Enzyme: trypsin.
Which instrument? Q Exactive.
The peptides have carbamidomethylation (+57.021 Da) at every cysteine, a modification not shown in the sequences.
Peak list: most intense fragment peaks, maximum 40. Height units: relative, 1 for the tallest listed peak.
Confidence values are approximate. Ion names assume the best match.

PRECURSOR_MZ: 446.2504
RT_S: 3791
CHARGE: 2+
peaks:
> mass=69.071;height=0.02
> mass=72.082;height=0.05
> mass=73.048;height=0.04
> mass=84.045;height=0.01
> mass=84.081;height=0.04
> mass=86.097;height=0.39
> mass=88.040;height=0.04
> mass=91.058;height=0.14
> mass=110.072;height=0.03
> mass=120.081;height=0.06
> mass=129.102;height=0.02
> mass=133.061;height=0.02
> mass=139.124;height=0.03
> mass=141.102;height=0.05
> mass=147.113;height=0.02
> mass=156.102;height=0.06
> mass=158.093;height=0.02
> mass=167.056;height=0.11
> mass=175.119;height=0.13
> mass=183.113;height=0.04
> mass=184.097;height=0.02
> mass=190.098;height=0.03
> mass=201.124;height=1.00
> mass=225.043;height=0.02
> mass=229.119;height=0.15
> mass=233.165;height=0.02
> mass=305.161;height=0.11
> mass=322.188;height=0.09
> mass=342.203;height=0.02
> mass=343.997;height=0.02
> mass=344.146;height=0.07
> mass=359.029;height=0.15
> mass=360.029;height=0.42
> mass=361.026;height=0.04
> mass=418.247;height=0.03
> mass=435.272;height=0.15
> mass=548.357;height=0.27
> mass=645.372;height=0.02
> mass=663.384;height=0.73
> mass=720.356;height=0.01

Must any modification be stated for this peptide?
Negative.

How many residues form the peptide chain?
It contains 7 residues.

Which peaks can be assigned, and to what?
ion	m/z
y1 +R	175.119
y2 +F	322.188
y3 +I	435.272
y4 +L	548.357
y5 +D	663.384
b2 +DI	229.119
b3 +D	344.146
y1-NH3	158.093
y2-NH3	305.161
y3-NH3	418.247
y5-H2O	645.372
a1	88.040
a2	201.124
internal IDL	342.203
L/I immonium	86.097
F immonium	120.081

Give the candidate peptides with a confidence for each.
DIDLIFR - 99%

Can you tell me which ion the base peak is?
The peak at m/z 201.124 comes from a2, that is, the first 2 residues (DI), charge 1+, minus CO.

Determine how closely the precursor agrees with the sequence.
Taking 446.2504 as the calculated m/z, the error equals +0.1 ppm.

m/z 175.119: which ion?
Ion y1 is the peak at m/z 175.119: the last residue (R), charge 1+.

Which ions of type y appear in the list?
y1, y2, y3, y4 and y5.